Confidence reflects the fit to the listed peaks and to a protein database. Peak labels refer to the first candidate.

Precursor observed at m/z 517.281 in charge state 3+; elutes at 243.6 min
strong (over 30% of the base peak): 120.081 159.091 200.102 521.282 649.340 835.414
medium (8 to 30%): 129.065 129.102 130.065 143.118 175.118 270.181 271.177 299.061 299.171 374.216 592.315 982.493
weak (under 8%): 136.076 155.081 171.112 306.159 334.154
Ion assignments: y1 +R at 175.118, y3 +AQ at 374.216, y4 +F at 521.282, y5 +A at 592.315, y6 +G at 649.340, y7 +W at 835.414, y8 +F at 982.493, b2 +GA at 129.065, b3 +A at 200.102, b4 +V at 299.171, a4 at 271.177, internal AV-CO at 143.118, internal AV at 171.112, internal VLG at 270.181, internal FW-CO at 306.159, internal FW at 334.154, F immonium at 120.081, W immonium at 159.091
Peptide matches:
  GAAVLGVFWGAFAQR | 99%
Mods: none
Theoretical neutral mass: 1548.8201 Da
Matched intensity: 91%
From protein: Alcohol dehydrogenase, zinc-containing (PP_5210, Q88CH1)
Protein positions: 256-270
Neutral mass: 1548.821 Da
Stretches of unproven order: G1-A2, L5-V7, A13-Q14

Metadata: Organism of origin: Pseudomonas putida KT2440. The sample: strain: PaW85 (KT2440 isogenic); material: whole cells; genotype: wild type; medium: M9 glucose + casamino acids; time: mid-log phase. The peptides result from digestion with trypsin. Mass spectrometer used: LTQ Orbitrap XL.